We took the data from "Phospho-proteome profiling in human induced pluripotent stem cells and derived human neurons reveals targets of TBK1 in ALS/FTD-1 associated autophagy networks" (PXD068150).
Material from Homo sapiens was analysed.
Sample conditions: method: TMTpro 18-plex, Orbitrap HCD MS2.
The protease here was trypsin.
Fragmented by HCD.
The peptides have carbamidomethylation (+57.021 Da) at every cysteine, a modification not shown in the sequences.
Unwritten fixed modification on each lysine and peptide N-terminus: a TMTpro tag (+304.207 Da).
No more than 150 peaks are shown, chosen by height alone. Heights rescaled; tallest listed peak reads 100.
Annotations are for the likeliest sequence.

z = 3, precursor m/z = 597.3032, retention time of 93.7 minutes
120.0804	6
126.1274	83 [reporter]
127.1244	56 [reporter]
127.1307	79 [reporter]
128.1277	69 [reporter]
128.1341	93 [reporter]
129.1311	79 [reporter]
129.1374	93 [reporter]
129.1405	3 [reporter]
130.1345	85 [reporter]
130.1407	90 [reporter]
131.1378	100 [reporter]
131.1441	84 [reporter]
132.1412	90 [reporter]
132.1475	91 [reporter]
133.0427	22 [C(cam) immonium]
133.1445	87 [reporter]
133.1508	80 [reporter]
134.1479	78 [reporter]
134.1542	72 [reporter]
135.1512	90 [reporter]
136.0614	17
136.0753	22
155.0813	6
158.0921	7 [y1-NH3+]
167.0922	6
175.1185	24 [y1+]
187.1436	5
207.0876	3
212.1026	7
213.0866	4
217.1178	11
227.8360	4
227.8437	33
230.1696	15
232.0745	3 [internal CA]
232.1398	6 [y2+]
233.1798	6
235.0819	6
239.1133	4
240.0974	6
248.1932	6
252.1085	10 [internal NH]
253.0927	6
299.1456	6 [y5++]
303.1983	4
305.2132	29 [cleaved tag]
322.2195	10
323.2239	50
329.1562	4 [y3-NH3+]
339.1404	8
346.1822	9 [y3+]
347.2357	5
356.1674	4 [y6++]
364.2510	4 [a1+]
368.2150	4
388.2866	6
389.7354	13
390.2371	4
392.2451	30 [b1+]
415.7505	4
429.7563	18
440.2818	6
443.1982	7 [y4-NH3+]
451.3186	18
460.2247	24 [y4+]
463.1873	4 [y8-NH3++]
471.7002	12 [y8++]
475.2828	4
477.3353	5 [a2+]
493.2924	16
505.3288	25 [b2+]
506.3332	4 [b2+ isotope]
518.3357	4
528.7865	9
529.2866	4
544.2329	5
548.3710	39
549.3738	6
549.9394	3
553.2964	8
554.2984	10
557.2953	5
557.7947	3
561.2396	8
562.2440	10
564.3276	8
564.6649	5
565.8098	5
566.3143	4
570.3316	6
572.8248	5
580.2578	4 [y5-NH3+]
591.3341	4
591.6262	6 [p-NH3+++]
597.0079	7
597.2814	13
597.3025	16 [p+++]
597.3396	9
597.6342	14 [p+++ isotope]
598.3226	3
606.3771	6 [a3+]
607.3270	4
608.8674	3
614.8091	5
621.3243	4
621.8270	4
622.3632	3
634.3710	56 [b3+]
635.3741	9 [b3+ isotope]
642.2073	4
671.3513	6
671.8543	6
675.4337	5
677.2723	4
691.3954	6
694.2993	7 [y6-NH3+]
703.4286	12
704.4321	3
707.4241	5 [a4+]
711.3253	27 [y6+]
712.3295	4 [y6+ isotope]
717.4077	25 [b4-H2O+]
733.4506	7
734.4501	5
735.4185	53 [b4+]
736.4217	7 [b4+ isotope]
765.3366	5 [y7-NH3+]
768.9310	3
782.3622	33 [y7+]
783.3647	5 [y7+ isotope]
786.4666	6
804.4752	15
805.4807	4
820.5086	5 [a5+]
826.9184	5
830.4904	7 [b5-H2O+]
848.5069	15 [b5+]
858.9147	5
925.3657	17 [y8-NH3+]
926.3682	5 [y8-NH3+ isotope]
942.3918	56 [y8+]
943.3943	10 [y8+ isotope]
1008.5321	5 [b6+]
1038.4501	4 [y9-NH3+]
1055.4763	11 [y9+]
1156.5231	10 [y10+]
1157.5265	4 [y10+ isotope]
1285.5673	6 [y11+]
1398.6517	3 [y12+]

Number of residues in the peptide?
13 residues.

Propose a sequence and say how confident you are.
SLETICANHNNGR
Estimated confidence: 99%

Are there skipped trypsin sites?
Count: 0.

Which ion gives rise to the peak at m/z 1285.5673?
That peak, m/z 1285.5673, is y11+: the last 11 residues (ETICANHNNGR), charge 1+.

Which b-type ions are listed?
b1, b2, b3, b4, b5 and b6.

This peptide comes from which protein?
DDB1- and CUL4-associated factor 5 (DCAF5, Q96JK2), residues 824 to 836.